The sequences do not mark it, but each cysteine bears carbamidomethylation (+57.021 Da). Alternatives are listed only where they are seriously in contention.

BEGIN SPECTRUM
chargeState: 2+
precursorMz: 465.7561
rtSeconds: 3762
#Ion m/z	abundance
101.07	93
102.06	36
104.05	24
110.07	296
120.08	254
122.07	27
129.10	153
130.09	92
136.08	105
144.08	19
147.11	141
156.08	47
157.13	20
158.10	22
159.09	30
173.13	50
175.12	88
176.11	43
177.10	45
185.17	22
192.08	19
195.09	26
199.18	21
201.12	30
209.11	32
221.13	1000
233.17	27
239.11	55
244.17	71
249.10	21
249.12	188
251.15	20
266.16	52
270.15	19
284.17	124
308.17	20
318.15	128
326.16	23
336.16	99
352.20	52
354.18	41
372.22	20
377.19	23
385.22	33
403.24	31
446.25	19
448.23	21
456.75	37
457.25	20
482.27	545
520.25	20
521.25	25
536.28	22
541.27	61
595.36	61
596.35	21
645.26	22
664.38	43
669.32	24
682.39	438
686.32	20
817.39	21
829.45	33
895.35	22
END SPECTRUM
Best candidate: TFSIPTHK
Est. probability: 0.99
Precursor mass error: +0.6 ppm | Bond coverage: 7 of 7 | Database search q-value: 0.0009 | Specificity: one end was not made by the enzyme | Residues the ladder does not order: none
Explained peaks: imm. H = 110.07; imm. F = 120.08; y1-18 = 129.10; y1-17 = 130.09; y1 = 147.11; internal-SI-28 = 173.13; internal-SI = 201.12; a2 = 221.13; internal-TH = 239.11; b2 = 249.12; y2-18 = 266.16; y2 = 284.17; b3-18 = 318.15; b3 = 336.16; y3 = 385.22; prec-18^2 = 456.75; prec-17^2 = 457.25; y4 = 482.27; y5 = 595.36; y6-18 = 664.38; y6 = 682.39; y7 = 829.45

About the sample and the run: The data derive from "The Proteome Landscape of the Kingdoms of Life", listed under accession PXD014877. Conditions of this sample: organism: Gallus gallus; fraction: high-pH fraction 7. Proteins were proteolysed with trypsin. Measured on Q Exactive (HCD).